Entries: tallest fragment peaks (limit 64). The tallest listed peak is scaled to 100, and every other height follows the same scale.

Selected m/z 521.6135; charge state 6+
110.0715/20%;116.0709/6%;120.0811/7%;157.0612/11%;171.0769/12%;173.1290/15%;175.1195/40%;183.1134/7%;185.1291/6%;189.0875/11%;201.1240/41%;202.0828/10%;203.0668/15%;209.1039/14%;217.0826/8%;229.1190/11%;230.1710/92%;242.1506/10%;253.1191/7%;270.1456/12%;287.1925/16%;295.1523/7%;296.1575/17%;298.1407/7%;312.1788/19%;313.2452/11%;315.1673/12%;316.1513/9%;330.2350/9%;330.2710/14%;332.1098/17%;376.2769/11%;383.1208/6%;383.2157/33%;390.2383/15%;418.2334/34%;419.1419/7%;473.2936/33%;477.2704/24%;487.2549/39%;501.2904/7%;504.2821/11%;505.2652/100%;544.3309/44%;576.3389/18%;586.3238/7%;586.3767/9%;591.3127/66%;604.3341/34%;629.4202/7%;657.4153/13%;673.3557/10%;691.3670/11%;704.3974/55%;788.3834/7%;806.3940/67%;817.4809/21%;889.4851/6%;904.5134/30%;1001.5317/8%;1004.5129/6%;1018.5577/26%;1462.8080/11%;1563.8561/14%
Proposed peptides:
* [+229.1629]-GMSVSDLADK[+229.1629]LSTDDLNSLIAHAHR (confidence 0.99)
PTMs: a TMT 6/10/11-plex tag on the N-terminus and a TMT 6/10/11-plex tag on K10
Calculated mass: 3123.6388 Da
Precursor error: -0.5 ppm
Explained intensity: 88%
Cleavages seen: 15 of 24
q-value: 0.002
Organism: Homo sapiens
Measured neutral mass: 3123.637 Da
Fragment annotation: 175.1195 y1, 312.1788 y2, 383.2157 y3, 591.3127 y5, 296.1575 y5²⁺, 704.3974 y6, 817.4809 y7, 904.5134 y8, 1018.5577 y9, 287.1925 b1, 418.2334 b2, 505.2652 b3, 604.3341 b4, 691.3670 b5, 806.3940 b6, 1462.8080 b10, 295.1523 y2-NH3, 1001.5317 y9-NH3, 487.2549 b3-H2O, 586.3238 b4-H2O, 673.3557 b5-H2O, 788.3834 b6-H2O, 390.2383 a2, 477.2704 a3, 576.3389 a4, 171.0769 int(ST-H2O), 173.1290 int(LS-CO), 183.1134 int(LS-H2O), 185.1291 int(LA), 189.0875 int(ST), 201.1240 int(LS), 202.0828 int(NS), 203.0668 int(SD), 209.1039 int(AH), 217.0826 int(TD), 229.1190 int(DL), 298.1407 int(SDL-H2O), 315.1673 int(LNS), 316.1513 int(SDL), 332.1098 int(TDD), 419.1419 int(STDD), 473.2936 int(DK[+229.1629]), 544.3309 int(ADK[+229.1629]), 586.3767 int(DK[+229.1629]L), 657.4153 int(LADK[+229.1629]), 110.0715 imm H, 230.1710 intact tag

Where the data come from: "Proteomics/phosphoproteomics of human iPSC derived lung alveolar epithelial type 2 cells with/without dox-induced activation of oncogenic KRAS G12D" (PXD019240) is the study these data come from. Organism: Homo sapiens. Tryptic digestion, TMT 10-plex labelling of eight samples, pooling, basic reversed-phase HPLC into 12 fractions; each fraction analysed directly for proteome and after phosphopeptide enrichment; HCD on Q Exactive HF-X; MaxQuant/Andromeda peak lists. Sample conditions: strain: iPSC line with NKX2-1 GFP and SFTPC tdTomato reporters; material: iPSC-derived alveolar epithelial type 2 cells; genotype: doxycycline-inducible KRAS G12D in AAVS1; extract: whole proteome; tmt mix: doxycycline vs vehicle. Proteins were proteolysed with trypsin. MS used: Q Exactive HF-X. The peak lists were processed by MaxQuant, which moves fragments of known charge to their 1+ m/z.